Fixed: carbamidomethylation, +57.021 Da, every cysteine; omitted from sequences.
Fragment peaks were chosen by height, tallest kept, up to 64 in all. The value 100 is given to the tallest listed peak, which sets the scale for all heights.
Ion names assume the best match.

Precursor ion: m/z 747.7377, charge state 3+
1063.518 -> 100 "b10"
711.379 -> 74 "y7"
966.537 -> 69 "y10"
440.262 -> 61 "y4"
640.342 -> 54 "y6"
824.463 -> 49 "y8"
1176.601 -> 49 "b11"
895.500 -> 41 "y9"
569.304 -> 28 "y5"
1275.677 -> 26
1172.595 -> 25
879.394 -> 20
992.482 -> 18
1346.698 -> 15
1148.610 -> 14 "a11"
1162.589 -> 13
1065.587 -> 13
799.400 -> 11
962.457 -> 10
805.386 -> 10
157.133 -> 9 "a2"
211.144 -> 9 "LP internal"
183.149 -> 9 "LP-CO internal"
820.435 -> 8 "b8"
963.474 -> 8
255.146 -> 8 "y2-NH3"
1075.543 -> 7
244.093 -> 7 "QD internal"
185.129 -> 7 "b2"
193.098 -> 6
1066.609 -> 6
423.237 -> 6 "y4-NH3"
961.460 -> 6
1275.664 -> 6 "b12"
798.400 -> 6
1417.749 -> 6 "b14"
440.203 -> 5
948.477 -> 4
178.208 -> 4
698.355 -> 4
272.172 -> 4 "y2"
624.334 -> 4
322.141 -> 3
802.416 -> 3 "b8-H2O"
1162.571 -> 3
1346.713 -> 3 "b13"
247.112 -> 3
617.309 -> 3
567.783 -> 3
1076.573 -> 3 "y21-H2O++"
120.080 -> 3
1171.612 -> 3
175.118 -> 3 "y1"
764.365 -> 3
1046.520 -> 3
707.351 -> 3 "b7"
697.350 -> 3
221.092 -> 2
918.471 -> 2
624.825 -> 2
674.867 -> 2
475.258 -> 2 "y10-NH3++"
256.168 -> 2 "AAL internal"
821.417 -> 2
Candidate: ALPHSNSLQDLVAALAAEPAPR
Reliability: very strong, 99%
Mods: none
Mass error: -0.0 ppm
Intensity explained: 71%
Cleavages seen: 14 of 21
Observed mass: 2240.191 Da

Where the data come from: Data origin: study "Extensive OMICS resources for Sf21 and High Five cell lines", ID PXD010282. The study covers Spodoptera frugiperda and Trichoplusia ni. Sample details: strain: High Five; material: cells; extract: tryptic peptides, high pH reversed-phase prefractionated; method: MaxQuant Andromeda peak list, HCD FTMS. Protease for the digest: trypsin. Charge deconvolution was applied to those fragments whose charge was readable.